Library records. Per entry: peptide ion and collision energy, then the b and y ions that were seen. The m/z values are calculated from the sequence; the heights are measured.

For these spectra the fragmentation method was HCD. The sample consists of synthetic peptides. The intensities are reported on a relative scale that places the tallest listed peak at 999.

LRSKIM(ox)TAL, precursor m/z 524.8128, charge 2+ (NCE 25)
  459.266 999 b8^2+
  468.271 272 y8^2+
  423.747 182 b7^2+
  598.404 91 b5
  745.439 91 b6

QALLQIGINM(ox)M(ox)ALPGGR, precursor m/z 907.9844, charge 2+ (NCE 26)
  386.215 999 y4
  1148.555 500 y11
  313.187 210 b3
  1261.639 210 y12
  978.450 170 y9
  1429.754 150 b13
  667.414 140 b6
  426.271 130 b4
  554.330 130 b5
  1389.698 120 y13
  499.299 80 y5
  200.103 70 b2
  1091.534 50 y10
  1502.782 50 y14
  695.352 40 y13^2+
  724.435 40 b7
  751.895 40 y14^2+
  837.519 40 b8
  864.407 40 y8
  289.162 30 y3
  570.336 30 y6
  717.371 30 y7
  808.437 30 y15^2+
  1316.670 30 b12
  232.140 20 y2
  631.323 20 y12^2+

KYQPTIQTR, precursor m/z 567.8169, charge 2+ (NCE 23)
  715.410 999 y6
  1006.532 440 y8
  420.224 390 b3
  843.468 360 y7
  292.166 170 b2
  503.769 80 y8^2+
  422.238 70 y7^2+
  404.225 50 y3
  618.357 30 y5
  175.119 20 y1
  276.167 20 y2
  358.208 20 y6^2+
  517.309 20 y4
  731.409 20 b6
  859.467 10 b7
  960.515 10 b8

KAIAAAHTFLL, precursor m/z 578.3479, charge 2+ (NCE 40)
  332.200 999 b7^2+
  526.335 707 b6
  382.724 658 b8^2+
  200.139 317 b2
  245.186 292 y2
  313.223 195 b3
  663.394 195 b7
  384.261 146 b4
  132.102 122 y1
  455.298 122 b5
  630.361 98 y5
  764.441 98 b8
  456.259 49 b9^2+
  843.472 49 y8
  911.510 49 b9